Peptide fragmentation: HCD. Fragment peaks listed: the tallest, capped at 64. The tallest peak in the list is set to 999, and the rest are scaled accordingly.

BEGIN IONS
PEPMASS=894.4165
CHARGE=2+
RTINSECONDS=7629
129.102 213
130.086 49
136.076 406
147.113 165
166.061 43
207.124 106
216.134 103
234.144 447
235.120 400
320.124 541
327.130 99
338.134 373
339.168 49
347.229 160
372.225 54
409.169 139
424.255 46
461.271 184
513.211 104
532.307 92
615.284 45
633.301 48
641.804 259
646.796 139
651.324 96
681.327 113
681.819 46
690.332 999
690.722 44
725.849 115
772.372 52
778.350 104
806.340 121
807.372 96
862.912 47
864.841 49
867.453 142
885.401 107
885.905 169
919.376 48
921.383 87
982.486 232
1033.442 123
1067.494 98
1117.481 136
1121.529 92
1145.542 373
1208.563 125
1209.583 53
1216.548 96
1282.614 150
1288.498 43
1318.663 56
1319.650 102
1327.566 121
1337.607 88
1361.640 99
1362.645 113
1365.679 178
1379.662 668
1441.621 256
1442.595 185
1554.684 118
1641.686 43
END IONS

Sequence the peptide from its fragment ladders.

In neutral form, the 2+ precursor at m/z 894.4165 has a mass of 1786.818 Da.

y ions read from the C-terminal end; the starting point is water plus a proton (19.018):
y1 147.113: +128.095 = K
y2 234.144: +87.031 = S
y3 347.229: +113.085 = L/I
y4 461.271: +114.042 = N
y5 532.307: +71.036 = A
y(n) 867.453: +335.146 = an unassigned stretch
y(n) 982.486: +115.033 = D
y(n) 1145.542: +163.056 = Y
y(n) 1282.614: +137.072 = H
y(n) 1379.662: +97.048 = P
Delta (MH+ - last y): 408.16 = an unassigned stretch

b series from the N-terminal end, starting value H+ (1.007):
b(n) 338.134: +337.127 = an unassigned stretch
b(n) 409.169: +71.035 = A
b(n) 806.340: +397.171 = an unassigned stretch
b(n) 921.383: +115.043 = D
b(n) 1327.566: +406.183 = an unassigned stretch
b(n) 1441.621: +114.055 = N
Step from the last b ion to MH+ less water: 328.19 = an unassigned stretch

From these steps alone: (337.127 Da)APHYD(335.146 Da)ANLSK. Read L as L or I.

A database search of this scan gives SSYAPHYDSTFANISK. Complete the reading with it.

SSY accounts for the 337.127 gap (calc. 337.127).
STF accounts for the 335.146 gap (calc. 335.148).
Whole peptide: calculated 1786.816 Da, measured 1786.818.

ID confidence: high, 99%
Annotation: 690.33 (y(12)++), 1379.66 (y(12)), 320.12 (b(3)-H2O), 234.14 (y(2)), 136.08 (Y immonium), 235.12 (int. PH), 338.13 (b(3)), 1145.54 (y(10)), 641.80 (y(11)++), 1441.62 (b(13)), 982.49 (y(9)), 129.10 (y(1)-H2O), 461.27 (y(4)), 885.91 (prec-NH3++), 147.11 (y(1)), 347.23 (y(3)), 1282.61 (y(11)), 867.45 (y(8)), 409.17 (b(4)), 806.34 (b(7)), 1327.57 (b(12)), 1554.68 (b(14)), 725.85 (y(13)++), 1362.65 (y(12)-NH3), 681.33 (y(12)-H2O++), 885.40 (prec-H2O++), 207.12 (int. PH-CO), 513.21 (int. PHYD), 778.35 (a(7)), 216.13 (y(2)-H2O), 1361.64 (y(12)-H2O), 807.37 (y(14)++), 532.31 (y(5)), 921.38 (b(8)), 130.09 (y(1)-NH3), 633.30 (y(11)-NH3++), 681.82 (y(12)-NH3++), 1641.69 (b(15))